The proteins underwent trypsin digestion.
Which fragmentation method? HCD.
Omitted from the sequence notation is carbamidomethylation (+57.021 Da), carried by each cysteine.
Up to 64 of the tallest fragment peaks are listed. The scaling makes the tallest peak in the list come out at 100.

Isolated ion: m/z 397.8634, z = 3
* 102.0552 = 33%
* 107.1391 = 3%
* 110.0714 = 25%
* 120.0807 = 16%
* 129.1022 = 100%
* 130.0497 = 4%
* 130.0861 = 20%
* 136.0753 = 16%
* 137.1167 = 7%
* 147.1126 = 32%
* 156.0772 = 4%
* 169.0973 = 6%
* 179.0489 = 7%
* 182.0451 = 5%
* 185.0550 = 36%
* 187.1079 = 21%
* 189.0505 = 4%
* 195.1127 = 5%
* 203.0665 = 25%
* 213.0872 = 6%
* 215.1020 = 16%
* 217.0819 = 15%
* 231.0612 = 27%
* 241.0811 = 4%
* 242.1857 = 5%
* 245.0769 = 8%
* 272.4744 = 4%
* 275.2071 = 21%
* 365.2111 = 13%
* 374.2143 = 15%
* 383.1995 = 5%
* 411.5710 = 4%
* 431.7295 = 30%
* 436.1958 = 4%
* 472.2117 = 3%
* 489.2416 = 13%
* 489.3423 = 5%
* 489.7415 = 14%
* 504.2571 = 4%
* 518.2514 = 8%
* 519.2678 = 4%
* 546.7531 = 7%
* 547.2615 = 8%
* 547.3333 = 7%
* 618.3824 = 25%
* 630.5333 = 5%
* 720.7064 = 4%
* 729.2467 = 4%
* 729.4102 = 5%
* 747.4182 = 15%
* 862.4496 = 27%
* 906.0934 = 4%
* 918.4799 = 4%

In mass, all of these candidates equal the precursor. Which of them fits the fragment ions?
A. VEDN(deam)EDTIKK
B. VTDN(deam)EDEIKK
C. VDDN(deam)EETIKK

(C)

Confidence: confident
Marked peaks:
y1	147.1126
y2	275.2071
y4	489.3423
y5	618.3824
y6	747.4182
y6 2+	374.2143
y7	862.4496
y7 2+	431.7295
y8 2+	489.2416
y9 2+	546.7531
b2	215.1020
y1-H2O	129.1022
y1-NH3	130.0861
y6-H2O	729.4102
y6-H2O 2+	365.2111
a2	187.1079
imm(E)	102.0552
y8 2+ M+1	489.7415